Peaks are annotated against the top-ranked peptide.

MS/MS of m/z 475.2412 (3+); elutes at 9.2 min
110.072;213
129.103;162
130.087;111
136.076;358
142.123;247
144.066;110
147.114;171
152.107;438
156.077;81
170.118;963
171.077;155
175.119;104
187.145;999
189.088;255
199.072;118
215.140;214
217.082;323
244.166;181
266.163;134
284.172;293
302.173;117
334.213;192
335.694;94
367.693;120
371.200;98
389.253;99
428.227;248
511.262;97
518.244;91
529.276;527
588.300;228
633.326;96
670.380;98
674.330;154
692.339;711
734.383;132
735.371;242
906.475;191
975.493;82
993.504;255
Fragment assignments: 147.114 y1 +K | 284.172 y2 +H | 428.227 y4 +GS | 529.276 y5 +T | 692.339 y6 +Y | 906.475 y7 +K(hib) | 993.504 y8 +S | 215.140 b2 +LT | 518.244 b5 +DTS | 129.103 y1-H2O | 130.087 y1-NH3 | 266.163 y2-H2O | 511.262 y5-H2O | 674.330 y6-H2O | 975.493 y8-H2O | 187.145 a2 | 302.173 a3 | 171.077 internal TS-H2O | 189.088 internal TS | 199.072 internal TD-H2O | 217.082 internal TD | 110.072 imm. H | 136.076 imm. Y
ID: LTDTSK(hib)YTGSHK, high, 90%
Chemical formula: C61H98N16O23; Backbone bonds with an ion: 8 of 11; Species: Mus musculus; Observed mass: 1422.702 Da; Residues the ladder does not order: L1-T2, D3-T4, G9-S10

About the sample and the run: Sample organism: Mus musculus. Proteins were cut into peptides with trypsin. For these measurements the instrument was Q Exactive Plus and fragmentation was done by HCD.